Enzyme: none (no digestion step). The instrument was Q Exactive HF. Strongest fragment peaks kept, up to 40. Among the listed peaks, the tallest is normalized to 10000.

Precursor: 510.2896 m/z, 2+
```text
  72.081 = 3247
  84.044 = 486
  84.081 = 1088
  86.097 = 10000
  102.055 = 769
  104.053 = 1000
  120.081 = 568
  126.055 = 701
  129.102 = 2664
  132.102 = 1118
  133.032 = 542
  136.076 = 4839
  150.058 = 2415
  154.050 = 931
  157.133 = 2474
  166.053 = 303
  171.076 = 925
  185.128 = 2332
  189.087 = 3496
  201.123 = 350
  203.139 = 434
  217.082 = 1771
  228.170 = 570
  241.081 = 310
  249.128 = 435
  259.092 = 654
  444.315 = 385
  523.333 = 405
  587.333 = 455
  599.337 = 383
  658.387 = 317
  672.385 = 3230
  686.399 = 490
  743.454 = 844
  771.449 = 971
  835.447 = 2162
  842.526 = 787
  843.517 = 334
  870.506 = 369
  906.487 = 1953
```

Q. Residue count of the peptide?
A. Number of residues: 9.

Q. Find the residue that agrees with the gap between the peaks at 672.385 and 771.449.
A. They sit 99.064 apart, and that matches valine (V) (residue mass 99.068).

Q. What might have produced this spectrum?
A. IAYPRAVVM
Est. probability: 99%
Alternatives: n/a

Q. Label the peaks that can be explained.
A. 72.081 -> imm(V), 86.097 -> imm(L/I), 104.053 -> imm(M), 136.076 -> imm(Y), 150.058 -> y1, 157.133 -> a2, 185.128 -> b2, 249.128 -> y2, 523.333 -> internal-PRAVV, 672.385 -> b6, 743.454 -> a7, 771.449 -> b7, 835.447 -> y7, 906.487 -> y8